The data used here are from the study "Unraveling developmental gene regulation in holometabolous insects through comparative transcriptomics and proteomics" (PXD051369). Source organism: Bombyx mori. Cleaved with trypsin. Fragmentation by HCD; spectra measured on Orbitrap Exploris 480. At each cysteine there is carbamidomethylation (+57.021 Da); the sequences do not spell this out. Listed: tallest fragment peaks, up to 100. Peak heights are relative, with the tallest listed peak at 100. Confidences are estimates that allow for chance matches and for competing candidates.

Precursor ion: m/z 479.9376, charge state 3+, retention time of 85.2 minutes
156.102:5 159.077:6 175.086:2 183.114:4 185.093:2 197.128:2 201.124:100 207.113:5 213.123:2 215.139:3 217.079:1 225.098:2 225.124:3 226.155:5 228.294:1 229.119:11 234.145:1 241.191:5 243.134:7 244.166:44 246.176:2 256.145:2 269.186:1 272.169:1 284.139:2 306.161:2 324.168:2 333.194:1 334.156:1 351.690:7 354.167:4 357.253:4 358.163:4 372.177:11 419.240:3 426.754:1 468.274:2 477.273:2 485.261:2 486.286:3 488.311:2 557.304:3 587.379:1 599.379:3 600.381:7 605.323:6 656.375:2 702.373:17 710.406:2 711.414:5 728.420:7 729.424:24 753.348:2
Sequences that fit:
1. [Acetyl]-LITDPSLVSHVSK | 0.40
2. other | 0.60
Fragment assignments:
mz,ion
156.102,b1
241.191,a2
557.304,y5
656.375,y6
468.274,y9-H2O++
477.273,y9++
485.261,b4
234.145,y2
269.186,b2